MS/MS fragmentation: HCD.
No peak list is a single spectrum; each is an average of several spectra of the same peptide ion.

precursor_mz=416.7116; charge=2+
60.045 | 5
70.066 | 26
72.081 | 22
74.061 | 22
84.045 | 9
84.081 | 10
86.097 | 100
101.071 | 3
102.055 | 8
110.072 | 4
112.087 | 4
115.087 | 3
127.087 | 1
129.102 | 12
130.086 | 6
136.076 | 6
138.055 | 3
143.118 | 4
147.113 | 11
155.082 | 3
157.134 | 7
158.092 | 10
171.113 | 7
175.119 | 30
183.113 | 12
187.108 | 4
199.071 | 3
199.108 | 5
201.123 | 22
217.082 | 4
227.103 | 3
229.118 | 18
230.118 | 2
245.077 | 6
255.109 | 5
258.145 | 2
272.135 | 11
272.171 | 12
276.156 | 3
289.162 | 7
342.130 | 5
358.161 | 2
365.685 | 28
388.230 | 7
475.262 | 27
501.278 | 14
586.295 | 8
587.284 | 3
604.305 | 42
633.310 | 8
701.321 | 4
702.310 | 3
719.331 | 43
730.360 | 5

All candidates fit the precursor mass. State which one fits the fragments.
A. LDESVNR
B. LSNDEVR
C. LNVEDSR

A

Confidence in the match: secure
Annotated peaks:
| m/z | ion |
|---|---|
| 60.045 | imm(S) |
| 72.081 | imm(V) |
| 84.045 | imm(E-H2O) |
| 86.097 | imm(L/I) |
| 102.055 | imm(E) |
| 112.087 | imm(R-NH3) |
| 158.092 | y(1)-NH3 |
| 175.119 | y(1) |
| 187.108 | int. SV |
| 199.071 | int. ES-H2O |
| 201.123 | a(2) |
| 217.082 | int. ES |
| 229.118 | b(2) |
| 230.118 | b(2) isotope |
| 245.077 | int. DE |
| 272.135 | y(2)-NH3 |
| 289.162 | y(2) |
| 358.161 | b(3) |
| 388.230 | y(3) |
| 475.262 | y(4) |
| 586.295 | y(5)-H2O |
| 587.284 | y(5)-NH3 |
| 604.305 | y(5) |
| 701.321 | y(6)-H2O |
| 702.310 | y(6)-NH3 |
| 719.331 | y(6) |